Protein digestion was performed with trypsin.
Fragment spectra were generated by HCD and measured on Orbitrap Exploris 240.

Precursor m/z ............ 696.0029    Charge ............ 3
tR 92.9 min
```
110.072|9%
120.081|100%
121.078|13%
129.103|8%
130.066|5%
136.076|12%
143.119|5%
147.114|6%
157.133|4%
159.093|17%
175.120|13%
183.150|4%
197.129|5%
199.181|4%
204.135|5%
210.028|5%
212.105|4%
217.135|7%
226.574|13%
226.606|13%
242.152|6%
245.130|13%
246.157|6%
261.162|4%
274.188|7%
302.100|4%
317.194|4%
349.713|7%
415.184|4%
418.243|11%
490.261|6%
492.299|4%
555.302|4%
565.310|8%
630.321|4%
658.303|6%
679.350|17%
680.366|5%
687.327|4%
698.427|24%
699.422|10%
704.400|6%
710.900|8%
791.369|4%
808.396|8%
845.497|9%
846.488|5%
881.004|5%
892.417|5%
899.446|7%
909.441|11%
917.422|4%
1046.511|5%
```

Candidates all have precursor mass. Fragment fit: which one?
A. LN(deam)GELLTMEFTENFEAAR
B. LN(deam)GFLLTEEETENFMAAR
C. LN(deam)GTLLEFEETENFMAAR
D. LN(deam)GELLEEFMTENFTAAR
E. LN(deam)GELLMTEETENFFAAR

D - LN(deam)GELLEEFMTENFTAAR. b and y ions matched in the spectrum: 4 for A, 3 for B, 3 for C, 11 for D and 4 for E.

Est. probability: 0.95
Fragment assignments: 120.08 -> imm. F | 679.35 -> y6 | 175.12 -> y1 | 909.44 -> y8 | 418.24 -> y4 | 565.31 -> y5 | 808.40 -> y7 | 899.45 -> b8 | 658.30 -> y17^3+ | 246.16 -> y2 | 892.42 -> y8-17 | 1046.51 -> b9 | 791.37 -> y7-17 | 415.18 -> b4 | 302.10 -> internal N(deam)GE | 317.19 -> y3